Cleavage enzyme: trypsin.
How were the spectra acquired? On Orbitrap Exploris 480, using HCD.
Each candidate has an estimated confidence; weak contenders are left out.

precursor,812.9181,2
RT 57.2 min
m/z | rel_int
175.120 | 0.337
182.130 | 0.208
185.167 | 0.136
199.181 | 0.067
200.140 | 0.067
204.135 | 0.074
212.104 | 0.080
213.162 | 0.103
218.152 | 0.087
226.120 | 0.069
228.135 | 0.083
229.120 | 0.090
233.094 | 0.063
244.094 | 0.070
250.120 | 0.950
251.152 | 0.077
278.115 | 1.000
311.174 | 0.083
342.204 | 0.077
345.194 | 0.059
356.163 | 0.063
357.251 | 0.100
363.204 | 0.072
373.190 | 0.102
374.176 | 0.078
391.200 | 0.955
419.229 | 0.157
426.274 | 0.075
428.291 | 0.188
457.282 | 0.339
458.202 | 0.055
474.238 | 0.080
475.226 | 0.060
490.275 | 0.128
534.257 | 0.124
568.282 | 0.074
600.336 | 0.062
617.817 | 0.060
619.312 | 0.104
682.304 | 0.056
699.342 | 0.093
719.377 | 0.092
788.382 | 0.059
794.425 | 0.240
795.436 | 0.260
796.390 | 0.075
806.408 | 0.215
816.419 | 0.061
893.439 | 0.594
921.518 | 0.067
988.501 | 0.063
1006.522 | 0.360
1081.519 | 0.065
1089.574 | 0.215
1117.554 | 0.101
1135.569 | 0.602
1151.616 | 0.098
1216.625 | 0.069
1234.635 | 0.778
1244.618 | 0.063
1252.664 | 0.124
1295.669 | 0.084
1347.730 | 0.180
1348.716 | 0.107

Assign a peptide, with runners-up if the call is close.
* NYIVEISSK(cam)DAGSGK - very likely, 90%

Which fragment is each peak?
278.115 (b2), 391.200 (b3), 250.120 (a2), 1234.635 (y12), 1135.569 (y11), 893.439 (y9), 1006.522 (y10), 806.408 (y8), 1347.730 (y13), 419.229 (y5), 185.167 (int. IV-CO), 490.275 (b4), 534.257 (y6), 619.312 (b5), 213.162 (int. IV), 373.190 (b3-H2O), 1117.554 (y11-H2O), 719.377 (y7), 229.120 (int. VE), 374.176 (b3-NH3), 342.204 (int. IVE), 204.135 (y2), 568.282 (y11++), 363.204 (a3), 244.094 (int. DAG), 1216.625 (y12-H2O), 988.501 (y10-H2O), 617.817 (y12++), 788.382 (y8-H2O)

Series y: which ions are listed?
y2, y5, y6, y7, y8, y9, y10, y11, y12 and y13.